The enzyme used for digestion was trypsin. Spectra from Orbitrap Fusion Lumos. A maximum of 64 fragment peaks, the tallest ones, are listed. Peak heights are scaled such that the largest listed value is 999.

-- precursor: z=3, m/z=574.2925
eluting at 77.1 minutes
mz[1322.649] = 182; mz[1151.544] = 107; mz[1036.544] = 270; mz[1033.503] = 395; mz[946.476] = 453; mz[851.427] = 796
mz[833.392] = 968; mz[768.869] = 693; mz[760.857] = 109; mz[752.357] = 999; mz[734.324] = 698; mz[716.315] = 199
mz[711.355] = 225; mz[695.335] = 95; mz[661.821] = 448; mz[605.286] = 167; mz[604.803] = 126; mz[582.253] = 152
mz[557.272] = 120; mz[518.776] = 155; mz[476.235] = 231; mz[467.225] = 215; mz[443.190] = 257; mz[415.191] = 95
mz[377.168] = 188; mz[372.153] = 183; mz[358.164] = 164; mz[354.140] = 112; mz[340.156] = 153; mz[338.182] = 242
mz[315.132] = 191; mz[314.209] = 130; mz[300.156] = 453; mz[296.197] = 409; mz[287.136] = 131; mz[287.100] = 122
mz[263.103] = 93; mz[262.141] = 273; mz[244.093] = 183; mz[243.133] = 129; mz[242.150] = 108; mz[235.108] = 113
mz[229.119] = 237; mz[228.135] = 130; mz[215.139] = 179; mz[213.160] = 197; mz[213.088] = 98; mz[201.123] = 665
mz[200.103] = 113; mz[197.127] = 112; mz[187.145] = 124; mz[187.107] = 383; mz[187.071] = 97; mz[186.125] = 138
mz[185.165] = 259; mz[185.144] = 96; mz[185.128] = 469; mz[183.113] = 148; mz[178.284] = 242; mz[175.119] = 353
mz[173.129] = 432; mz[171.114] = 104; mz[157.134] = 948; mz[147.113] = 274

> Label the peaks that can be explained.
175.119: y1, 338.182: y2, 467.225: y3, 582.253: y4, 695.335: y5, 752.357: y6, 851.427: y7, 1036.544: y9, 518.776: y9 2+, 604.803: y11 2+, 661.821: y12 2+, 711.355: y13 2+, 768.869: y14 2+, 185.128: b2, 300.156: b3, 157.134: a2, 287.100: internal NGD, 358.164: internal LDE

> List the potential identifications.
AIDVNGDGKVGLDEYR 99%

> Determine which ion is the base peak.
The m/z 752.357 peak is y6, meaning the last 6 residues (GLDEYR), charge 1+.

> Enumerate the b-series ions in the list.
b2 and b3.

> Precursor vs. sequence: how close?
m/z (calc) = 574.2882; error = +7.5 ppm.